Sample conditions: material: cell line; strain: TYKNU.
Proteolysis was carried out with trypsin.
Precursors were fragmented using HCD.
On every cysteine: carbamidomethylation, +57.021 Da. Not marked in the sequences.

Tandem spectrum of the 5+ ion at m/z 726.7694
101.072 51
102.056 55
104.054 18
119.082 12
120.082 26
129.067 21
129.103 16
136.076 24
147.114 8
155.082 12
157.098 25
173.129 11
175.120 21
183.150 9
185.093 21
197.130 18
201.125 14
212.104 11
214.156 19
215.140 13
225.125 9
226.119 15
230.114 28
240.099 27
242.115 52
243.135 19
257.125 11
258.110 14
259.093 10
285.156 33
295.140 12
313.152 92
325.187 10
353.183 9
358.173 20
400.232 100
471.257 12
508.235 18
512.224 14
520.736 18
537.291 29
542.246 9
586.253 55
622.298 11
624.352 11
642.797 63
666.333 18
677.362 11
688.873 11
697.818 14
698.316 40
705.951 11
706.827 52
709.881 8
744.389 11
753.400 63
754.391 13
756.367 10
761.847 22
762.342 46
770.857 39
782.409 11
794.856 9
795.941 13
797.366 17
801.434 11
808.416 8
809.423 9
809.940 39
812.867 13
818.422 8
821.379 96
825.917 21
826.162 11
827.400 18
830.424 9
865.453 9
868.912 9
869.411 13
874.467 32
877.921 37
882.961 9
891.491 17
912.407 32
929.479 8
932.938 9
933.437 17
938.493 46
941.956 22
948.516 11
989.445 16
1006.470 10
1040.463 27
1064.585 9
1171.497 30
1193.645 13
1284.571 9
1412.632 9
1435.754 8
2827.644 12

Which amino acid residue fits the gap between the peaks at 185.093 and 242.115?
The two peaks differ by 57.022; this matches glycine (G), residue mass 57.021.

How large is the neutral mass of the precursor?
3628.811 Da, obtained as 5 × (m/z − 1.00728).

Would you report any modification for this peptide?
No.

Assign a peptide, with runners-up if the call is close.
1) SPGAPGPLTLKEVEELEQLTQQLMQDMEHPQR - 99%

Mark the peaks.
101.072: imm. Q
102.056: imm. E
104.054: imm. M
129.067: int. GA
155.082: int. PG
157.098: a2+
175.120: y1+
185.093: b2+
197.130: int. LT-H2O
212.104: int. TQ-H2O
215.140: int. LT
225.125: int. EL-H2O
226.119: int. PQ
230.114: int. TQ
240.099: int. EQ-H2O
242.115: b3+
243.135: int. EL
257.125: int. QQ
258.110: int. EQ
259.093: int. EE
285.156: a4+
295.140: b4-H2O+
313.152: b4+
358.173: int. TQQ
400.232: y3+
471.257: int. QLTQ
512.224: y8-NH3++
520.736: y8++
537.291: y4+
586.253: y9++
624.352: b13++
642.797: y10++
666.333: y5+
677.362: b8+
688.873: b14++
697.818: y11-H2O++
698.316: y11-NH3++
706.827: y11++
744.389: b15-H2O++
753.400: b15++
761.847: y12-H2O++
762.342: y12-NH3++
770.857: y12++
797.366: y6+
801.434: b16-NH3++
809.940: b16++
812.867: y13-NH3++
821.379: y13++
865.453: b17-H2O++
868.912: y14-H2O++
869.411: y14-NH3++
874.467: b17++
877.921: y14++
891.491: b10+
912.407: y7+
929.479: b18-H2O++
932.938: y15-H2O++
933.437: y15-NH3++
938.493: b18++
941.956: y15++
1006.470: y16++
1040.463: y8+
1171.497: y9+
1284.571: y10+
1412.632: y11+

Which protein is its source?
Zyxin (ZYX, Q15942), residues 344 to 375.

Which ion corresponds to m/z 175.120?
m/z 175.120 is labelled y1+, which refers to the last residue (R), charge 1+.

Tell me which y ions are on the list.
y1, y3, y4, y5, y6, y7, y8, y9, y10, y11, y12, y13, y14, y15 and y16.